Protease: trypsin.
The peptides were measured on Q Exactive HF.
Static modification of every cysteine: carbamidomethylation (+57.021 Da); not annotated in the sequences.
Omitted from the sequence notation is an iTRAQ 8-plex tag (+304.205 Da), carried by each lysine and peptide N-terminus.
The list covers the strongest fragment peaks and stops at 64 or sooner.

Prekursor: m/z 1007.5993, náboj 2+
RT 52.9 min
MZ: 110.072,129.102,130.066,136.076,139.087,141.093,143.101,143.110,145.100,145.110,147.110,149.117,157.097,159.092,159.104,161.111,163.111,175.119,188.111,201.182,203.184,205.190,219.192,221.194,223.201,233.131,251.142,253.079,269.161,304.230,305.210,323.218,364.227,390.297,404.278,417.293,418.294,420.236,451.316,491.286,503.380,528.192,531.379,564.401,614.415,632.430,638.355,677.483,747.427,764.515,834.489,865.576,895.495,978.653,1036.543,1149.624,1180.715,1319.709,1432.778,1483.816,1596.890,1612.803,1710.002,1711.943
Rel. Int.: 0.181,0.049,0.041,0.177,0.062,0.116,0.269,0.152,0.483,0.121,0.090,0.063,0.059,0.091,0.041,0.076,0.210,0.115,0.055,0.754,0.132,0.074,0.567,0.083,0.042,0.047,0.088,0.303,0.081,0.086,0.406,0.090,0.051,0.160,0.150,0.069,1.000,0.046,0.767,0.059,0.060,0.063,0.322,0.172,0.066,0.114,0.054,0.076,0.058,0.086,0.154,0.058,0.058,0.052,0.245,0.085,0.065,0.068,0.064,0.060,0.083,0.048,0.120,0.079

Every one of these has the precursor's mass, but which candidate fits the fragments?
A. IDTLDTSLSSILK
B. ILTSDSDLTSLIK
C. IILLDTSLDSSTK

B fits best. Totals of matched b and y ions: 6 for A, 15 for B and 5 for C.

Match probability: 99%
Interpreted peaks:
b1	418.29
y1	451.32
intact tag	305.21
b2	531.38
b7	1036.54
y2	564.40
a1	390.30
b5	834.49
b3	632.43
y4	764.52
b8	1149.62
y12	1596.89
y3	677.48
b10-H2O	1319.71
b3-H2O	614.42
y8	1180.72
b11-H2O	1432.78
a2	503.38
y11	1483.82
y5	865.58
y6	978.65